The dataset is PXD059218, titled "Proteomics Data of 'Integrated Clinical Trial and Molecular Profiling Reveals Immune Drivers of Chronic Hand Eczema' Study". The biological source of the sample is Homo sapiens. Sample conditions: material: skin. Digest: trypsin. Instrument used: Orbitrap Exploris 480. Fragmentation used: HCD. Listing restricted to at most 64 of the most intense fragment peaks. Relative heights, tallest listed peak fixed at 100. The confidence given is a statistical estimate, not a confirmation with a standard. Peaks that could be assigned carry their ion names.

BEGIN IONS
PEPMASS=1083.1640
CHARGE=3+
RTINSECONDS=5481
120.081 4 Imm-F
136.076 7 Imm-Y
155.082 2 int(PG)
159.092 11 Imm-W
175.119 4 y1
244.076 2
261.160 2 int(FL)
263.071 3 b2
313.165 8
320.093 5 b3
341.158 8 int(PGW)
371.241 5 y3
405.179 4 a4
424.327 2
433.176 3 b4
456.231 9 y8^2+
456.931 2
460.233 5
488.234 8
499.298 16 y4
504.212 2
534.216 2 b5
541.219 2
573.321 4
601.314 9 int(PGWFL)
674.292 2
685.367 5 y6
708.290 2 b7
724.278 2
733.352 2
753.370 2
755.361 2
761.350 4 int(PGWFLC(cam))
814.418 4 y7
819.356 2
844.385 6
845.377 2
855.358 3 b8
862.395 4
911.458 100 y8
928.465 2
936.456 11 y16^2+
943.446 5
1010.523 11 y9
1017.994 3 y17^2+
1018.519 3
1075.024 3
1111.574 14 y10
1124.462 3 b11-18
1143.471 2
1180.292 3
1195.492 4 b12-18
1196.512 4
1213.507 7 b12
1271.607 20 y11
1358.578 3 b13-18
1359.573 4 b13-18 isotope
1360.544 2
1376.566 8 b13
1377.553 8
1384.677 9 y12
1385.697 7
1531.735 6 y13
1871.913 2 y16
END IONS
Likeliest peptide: DM(ox)GLTSSFESAAYPGWFLC(cam)TVPEADQPVR (99%)
Monoisotopic mass: 3246.4638 Da
Precursor mass error: +2.0 ppm
From protein: Interleukin-36 receptor antagonist protein (IL36RN, Q9UBH0)
Position in protein: 104-132
Species: Homo sapiens
Order not shown by the fragments: D1-M2, E9-A12, P14-W16, A24-D25, P27-V28